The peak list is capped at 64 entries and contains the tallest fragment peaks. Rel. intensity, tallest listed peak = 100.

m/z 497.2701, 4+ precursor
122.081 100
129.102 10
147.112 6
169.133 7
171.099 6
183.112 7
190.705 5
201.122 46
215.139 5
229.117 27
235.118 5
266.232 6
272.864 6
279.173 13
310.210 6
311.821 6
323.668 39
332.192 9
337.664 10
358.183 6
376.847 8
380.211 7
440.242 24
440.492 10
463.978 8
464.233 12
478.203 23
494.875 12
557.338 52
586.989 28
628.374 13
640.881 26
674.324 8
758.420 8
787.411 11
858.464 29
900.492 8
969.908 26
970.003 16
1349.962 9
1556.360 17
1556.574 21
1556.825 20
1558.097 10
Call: VEPNEHPVLLTEAPKNAK
Reliability: high, 90%
Could also be: none close
Molecular formula: C88H144N24O28 | Monoisotopic mass: 1985.0582 Da | Error: -3.5 ppm | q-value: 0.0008 | Source protein: Actin (SS50377_15845, V6LIA4) | Residues: 97-114 | Taxon: Spironucleus salmonicida | Residues whose order the peaks leave open: V1-E2, P3-H6, P7-L10, T11-E12, P14-K15, N16-A17
Ion assignments: y5+ = 557.338 | a2+ = 201.122 | y8+ = 858.464 | b2+ = 229.117 | y12++ = 640.881 | y16++++ = 440.242 | int(PNEH) = 478.203 | y6+ = 628.374 | y5++ = 279.173 | y16++++ iso1 = 440.492 | y1-H2O+ = 129.102 | y3+ = 332.192 | int(PNEHPV) = 674.324 | int(PVL) = 310.210 | y1+ = 147.112

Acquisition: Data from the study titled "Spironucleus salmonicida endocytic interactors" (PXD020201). The material is from Spironucleus salmonicida. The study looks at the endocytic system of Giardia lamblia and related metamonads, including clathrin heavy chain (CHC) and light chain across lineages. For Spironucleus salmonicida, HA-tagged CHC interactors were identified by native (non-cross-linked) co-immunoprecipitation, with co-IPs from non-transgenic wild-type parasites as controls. Recorded for this sample: extract: native anti-HA co-immunoprecipitation eluate. Peptides were generated by digestion with trypsin. The spectra were recorded on Orbitrap Fusion Lumos.